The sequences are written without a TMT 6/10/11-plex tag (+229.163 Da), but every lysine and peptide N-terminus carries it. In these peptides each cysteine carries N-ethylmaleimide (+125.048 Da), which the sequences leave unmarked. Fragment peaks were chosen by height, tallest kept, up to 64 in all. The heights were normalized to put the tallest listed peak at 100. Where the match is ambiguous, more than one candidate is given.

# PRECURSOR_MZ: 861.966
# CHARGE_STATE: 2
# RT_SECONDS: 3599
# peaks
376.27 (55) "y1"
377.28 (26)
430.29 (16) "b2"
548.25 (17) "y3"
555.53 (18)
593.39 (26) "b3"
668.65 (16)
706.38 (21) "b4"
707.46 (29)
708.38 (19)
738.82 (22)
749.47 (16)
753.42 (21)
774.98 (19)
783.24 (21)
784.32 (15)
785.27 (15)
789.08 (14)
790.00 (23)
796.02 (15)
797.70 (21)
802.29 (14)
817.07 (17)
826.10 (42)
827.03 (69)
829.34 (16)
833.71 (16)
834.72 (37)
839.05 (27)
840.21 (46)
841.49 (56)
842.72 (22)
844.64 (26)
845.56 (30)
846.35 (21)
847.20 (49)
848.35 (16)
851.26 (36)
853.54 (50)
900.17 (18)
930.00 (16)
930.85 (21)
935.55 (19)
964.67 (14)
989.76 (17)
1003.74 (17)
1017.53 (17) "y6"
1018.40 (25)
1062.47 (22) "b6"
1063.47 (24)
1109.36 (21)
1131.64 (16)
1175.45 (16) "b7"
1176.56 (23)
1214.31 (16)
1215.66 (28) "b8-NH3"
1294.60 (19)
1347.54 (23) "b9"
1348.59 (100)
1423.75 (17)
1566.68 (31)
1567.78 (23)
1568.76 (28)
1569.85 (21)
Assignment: AEYLCQIGDK, probability 90%
Modifications: only the fixed ones; Chemical formula: C71[13C]8H125N15[15N]2O23S; Calculated monoisotopic mass: 1721.9064 Da; Cleavages seen: 6 of 9; From protein: 26S proteasome non-ATPase regulatory subunit 6 (Psmd6, Q99JI4); Taxon: Mus musculus; Order taken from the database: A1-E2, C5-Q6, G8-D9

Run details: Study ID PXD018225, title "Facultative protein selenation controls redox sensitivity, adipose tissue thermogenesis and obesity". Sample origin: Mus musculus. Proteolysis: trypsin. The spectra come from LTQ Orbitrap Velos, and fragmentation was by CID. Fragments were measured at unit resolution, so match them within 0.5 m/z.